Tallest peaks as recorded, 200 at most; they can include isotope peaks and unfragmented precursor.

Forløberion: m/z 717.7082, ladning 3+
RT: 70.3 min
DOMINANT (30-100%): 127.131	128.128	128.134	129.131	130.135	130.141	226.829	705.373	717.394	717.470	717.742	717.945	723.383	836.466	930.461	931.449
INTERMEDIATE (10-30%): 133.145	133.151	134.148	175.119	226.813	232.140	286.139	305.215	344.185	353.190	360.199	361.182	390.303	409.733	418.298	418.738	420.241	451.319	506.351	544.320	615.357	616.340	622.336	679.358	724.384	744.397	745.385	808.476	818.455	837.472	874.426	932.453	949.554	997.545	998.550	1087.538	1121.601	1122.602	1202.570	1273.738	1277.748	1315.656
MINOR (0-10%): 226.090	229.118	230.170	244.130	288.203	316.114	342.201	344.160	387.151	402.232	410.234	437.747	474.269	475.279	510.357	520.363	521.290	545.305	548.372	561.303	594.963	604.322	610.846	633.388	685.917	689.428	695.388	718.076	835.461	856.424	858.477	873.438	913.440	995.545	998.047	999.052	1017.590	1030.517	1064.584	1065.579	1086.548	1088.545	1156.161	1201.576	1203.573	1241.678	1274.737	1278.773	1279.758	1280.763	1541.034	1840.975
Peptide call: [TMTpro]-DTTTIIDGVGEEAAIQ[Deamidated]GR (99%)
Modified residues: a TMTpro tag on the N-terminus and deamidation on Q16; Formula: C84[13C]7H152N22[15N]2O35; Calculated monoisotopic mass: 2150.1027 Da; Precursor error: +0.0 ppm; Observed mass: 2150.103 Da; Stretches of unproven order: none
Assigned peaks:
  175.119 y1
  232.140 y2
  361.182 y3
  474.269 y4
  545.305 y5
  616.340 y6
  745.385 y7
  874.426 y8
  931.449 y9
  1030.517 y10
  1087.538 y11
  1202.570 y12
  1315.656 y13
  420.241 b1
  521.290 b2
  622.336 b3
  723.383 b4
  836.466 b5
  949.554 b6
  1064.584 b7
  1121.601 b8
  344.160 y3-NH3
  856.424 y8-H2O
  913.440 y9-H2O
  604.322 b3-H2O
  705.373 b4-H2O
  818.455 b5-H2O
  695.388 a4
  808.476 a5
  229.118 ID internal
  286.139 IDG internal
  316.114 GEE internal
  342.201 IID internal
  387.151 GEEA internal
  305.215 intact tag
  127.131 reporter
  128.128 reporter
  128.134 reporter
  129.131 reporter
  130.135 reporter
  130.141 reporter
  133.145 reporter
  133.151 reporter
  134.148 reporter
  724.384 b4 13C
  837.472 b5 13C
  932.453 y9 13C
  1065.579 b7 13C
  1088.545 y11 13C
  1122.602 b8 13C
  1203.573 y12 13C

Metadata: Digestion enzyme: trypsin. Recorded on Orbitrap Fusion Lumos.